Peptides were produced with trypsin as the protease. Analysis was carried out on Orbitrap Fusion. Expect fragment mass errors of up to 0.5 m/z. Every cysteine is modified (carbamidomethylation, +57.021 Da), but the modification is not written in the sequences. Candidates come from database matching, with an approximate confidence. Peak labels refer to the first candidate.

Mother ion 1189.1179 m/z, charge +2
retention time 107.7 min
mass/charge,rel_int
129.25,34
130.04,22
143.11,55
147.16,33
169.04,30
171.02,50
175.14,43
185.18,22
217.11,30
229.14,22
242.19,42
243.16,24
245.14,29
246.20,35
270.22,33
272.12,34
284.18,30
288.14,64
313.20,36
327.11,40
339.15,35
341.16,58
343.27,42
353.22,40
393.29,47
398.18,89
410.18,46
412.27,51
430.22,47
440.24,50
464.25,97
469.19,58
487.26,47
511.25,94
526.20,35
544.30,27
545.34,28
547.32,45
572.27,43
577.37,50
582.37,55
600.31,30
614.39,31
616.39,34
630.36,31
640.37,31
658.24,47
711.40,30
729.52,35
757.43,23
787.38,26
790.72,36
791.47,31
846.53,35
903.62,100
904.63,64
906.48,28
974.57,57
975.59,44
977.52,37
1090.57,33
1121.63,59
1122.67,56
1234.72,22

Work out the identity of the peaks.
y1 +K	147.16
y2 +V	246.20
y3 +F	393.29
y4 +A	464.25
y5 +I	577.37
y8 +PTA	846.53
y9 +G	903.62
y10 +A	974.57
y11 +F	1121.63
y12 +L	1234.72
b2 +AA	143.11
b5 +SEA	430.22
b6 +G	487.26
b7 +I	600.31
y2-NH3	229.14
y15-H2O++	787.38
b4-H2O	341.16
b6-H2O	469.19
b8-H2O	711.40
y9 isotope	904.63
y10 isotope	975.59

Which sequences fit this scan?
AASEAGIEGLDELFAGPTAIAFVK
Posterior probability: 0.99

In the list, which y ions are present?
y1, y2, y3, y4, y5, y8, y9, y10, y11 and y12.

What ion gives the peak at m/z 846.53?
The ion observed at m/z 846.53 is y8. It represents the last 8 residues (PTAIAFVK), charge 1+.

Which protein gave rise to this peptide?
Large ribosomal subunit protein uL10 (rplJ, A0QS62), residues 60 to 83.

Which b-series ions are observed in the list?
b2, b5, b6 and b7.